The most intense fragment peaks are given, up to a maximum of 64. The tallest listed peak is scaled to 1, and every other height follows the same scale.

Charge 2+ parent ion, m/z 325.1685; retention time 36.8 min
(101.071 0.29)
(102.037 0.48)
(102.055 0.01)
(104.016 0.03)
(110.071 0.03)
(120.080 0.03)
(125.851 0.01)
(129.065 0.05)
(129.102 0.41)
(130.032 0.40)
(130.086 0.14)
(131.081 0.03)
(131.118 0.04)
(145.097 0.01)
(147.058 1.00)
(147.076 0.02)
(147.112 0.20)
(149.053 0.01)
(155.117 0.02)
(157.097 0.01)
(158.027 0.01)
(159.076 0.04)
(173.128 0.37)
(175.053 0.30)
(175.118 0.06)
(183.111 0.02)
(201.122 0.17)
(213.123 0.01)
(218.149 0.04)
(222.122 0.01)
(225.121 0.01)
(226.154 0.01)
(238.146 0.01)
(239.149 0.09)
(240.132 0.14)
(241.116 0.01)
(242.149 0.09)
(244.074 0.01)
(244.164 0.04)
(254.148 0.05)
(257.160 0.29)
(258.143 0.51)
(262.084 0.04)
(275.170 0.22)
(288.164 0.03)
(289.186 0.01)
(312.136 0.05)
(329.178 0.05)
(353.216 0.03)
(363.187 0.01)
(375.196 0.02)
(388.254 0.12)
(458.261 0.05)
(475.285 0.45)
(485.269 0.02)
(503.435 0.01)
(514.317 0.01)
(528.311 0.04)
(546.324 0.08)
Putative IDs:
1. TGCIGAK | 95%
PTMs: none | Share of listed intensity explained: 34% | Cleavages seen: 5 of 6 | Protein: Large ribosomal subunit protein uL5 (RPL11, P62913) | Residues: 148-154 | Observed mass: 648.322 Da
Fragment matches: y(1)-H2O at 129.102 | y(1)-NH3 at 130.086 | a(2) at 131.081 | y(1) at 147.112 | b(2) at 159.076 | y(2)-NH3 at 201.122 | y(2) at 218.149 | int(IGA) at 242.149 | b(3)-H2O at 244.074 | y(3)-H2O at 257.160 | y(3)-NH3 at 258.143 | b(3) at 262.084 | y(3) at 275.170 | y(4) at 388.254

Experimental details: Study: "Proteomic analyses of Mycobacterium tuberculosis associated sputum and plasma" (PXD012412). Organisms in this study: Mycobacterium tuberculosis and Homo sapiens. Conditions of this sample: extract: FASP tryptic digest. The peptides come from proteins digested with trypsin. The instrument in this experiment was Q Exactive; ions were fragmented by HCD.